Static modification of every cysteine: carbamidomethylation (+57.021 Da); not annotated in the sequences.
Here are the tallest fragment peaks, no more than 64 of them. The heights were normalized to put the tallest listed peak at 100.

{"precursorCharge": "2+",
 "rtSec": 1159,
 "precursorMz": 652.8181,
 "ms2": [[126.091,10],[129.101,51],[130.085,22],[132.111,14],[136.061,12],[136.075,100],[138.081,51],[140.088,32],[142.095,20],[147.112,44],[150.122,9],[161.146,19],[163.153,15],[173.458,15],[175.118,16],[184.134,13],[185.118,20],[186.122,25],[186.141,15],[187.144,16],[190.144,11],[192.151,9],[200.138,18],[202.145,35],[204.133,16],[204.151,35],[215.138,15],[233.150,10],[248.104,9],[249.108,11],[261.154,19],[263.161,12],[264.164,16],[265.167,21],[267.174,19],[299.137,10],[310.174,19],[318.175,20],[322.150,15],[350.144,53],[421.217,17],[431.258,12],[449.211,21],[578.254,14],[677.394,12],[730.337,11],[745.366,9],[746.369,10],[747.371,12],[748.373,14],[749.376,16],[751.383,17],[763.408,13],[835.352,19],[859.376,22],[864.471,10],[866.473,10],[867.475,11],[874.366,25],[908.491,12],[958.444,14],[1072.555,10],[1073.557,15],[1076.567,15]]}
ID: GRIEGMDDLGGGK, 90%
Monoisotopic mass: 1303.6190 Da
Share of listed intensity explained: 19%
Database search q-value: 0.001
Peak assignments:
129.101 → y1-H2O
130.085 → y1-NH3
147.112 → y1
186.122 → y2-H2O
204.133 → y2
261.154 → y3
318.175 → y4
431.258 → y5
874.366 → b8

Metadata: Conditions of this sample: organism: mouse gut microbiome with Escherichia coli spike-in; material: feces peptides spiked with E. coli peptides; treatment: 13C-labeled E. coli peptide spike-in; dose: 50 atom% 13C. Protease used: trypsin. Run on Orbitrap Fusion, fragmented with HCD.